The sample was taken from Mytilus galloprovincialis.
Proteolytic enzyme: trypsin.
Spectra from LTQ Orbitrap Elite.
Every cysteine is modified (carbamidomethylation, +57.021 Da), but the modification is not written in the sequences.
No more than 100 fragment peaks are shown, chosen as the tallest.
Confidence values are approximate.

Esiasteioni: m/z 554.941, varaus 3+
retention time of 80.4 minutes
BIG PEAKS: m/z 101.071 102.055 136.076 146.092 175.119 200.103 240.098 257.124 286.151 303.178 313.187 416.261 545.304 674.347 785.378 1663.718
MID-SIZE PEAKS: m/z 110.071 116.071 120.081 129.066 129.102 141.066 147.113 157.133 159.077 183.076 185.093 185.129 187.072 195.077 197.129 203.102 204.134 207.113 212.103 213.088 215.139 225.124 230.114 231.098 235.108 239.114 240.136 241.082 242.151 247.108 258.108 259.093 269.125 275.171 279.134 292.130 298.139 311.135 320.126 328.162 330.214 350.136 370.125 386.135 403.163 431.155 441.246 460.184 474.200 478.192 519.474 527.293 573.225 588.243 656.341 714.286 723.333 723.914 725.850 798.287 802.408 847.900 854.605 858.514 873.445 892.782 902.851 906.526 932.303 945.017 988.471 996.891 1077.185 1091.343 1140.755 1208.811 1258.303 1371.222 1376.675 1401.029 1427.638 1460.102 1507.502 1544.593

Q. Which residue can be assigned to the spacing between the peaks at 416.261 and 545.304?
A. Between the peaks lies a gap of 129.043, matching glutamate (E), for which the residue mass is 129.043.

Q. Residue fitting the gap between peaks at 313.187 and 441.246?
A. The observed gap, 128.059, agrees with the residue mass of glutamine (Q), 128.059.

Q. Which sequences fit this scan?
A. LAQQYADAQEEIQR
Match confidence: very high
Close rivals: none

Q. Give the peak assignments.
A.
Q immonium 101.071
E immonium 102.055
Y immonium 136.076
a2 157.133
y1 175.119
b2 185.129
int(ADA) 258.108
y2-17 286.151
y2 303.178
b3 313.187
int(AQQ) 328.162
int(YAD) 350.136
y3 416.261
b4 441.246
int(QYAD) 478.192
y4-18 527.293
y4 545.304
y5-18 656.341
y5 674.347
y6-17 785.378
y6 802.408
y7 873.445
y8 988.471

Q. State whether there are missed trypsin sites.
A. Missed sites: 0.

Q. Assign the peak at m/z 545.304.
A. m/z 545.304 is identified as y4, representing the last 4 residues (EIQR), charge 1+.